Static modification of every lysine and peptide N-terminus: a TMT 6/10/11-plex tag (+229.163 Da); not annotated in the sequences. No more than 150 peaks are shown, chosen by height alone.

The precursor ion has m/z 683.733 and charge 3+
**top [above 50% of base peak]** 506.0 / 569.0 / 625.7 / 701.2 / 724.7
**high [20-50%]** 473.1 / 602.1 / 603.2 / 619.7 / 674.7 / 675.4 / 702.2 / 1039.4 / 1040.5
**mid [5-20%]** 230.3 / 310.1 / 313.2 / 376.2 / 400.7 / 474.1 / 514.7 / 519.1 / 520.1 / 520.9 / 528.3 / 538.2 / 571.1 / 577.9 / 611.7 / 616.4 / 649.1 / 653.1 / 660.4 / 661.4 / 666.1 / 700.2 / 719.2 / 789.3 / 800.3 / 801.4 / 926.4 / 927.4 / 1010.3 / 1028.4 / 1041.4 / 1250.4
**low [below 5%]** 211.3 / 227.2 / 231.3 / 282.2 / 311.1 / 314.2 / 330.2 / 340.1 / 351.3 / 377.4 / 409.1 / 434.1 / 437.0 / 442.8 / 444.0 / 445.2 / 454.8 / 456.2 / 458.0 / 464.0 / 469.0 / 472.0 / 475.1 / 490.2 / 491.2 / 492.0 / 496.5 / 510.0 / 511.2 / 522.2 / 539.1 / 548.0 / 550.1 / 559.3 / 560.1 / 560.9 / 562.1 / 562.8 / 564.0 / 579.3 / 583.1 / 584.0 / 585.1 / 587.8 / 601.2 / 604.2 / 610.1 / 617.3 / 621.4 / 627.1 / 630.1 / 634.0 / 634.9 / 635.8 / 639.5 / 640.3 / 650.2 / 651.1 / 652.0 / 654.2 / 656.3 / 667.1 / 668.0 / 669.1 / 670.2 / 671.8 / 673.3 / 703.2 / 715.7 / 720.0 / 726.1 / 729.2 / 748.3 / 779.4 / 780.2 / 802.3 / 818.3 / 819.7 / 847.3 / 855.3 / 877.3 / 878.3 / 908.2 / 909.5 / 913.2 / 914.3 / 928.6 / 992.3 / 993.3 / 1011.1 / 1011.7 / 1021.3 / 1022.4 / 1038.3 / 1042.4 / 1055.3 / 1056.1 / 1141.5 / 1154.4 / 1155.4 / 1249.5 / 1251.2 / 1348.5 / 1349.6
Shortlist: unknown

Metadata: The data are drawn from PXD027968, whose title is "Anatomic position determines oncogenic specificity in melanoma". Sample: Homo sapiens. The study asks why CRKL amplification drives acral melanoma and identifies CRKL interaction partners by immunoprecipitation mass spectrometry. A melanoma cell line overexpressing V5-tagged CRKL was compared with one overexpressing untagged CRKL, with anti-V5 pull-downs in replicates combined into one TMT11-plex set. The protein sample was treated with trypsin for digestion. How were the spectra acquired? On Orbitrap Fusion Lumos, using CID. Fragment m/z values are accurate only to about 0.5.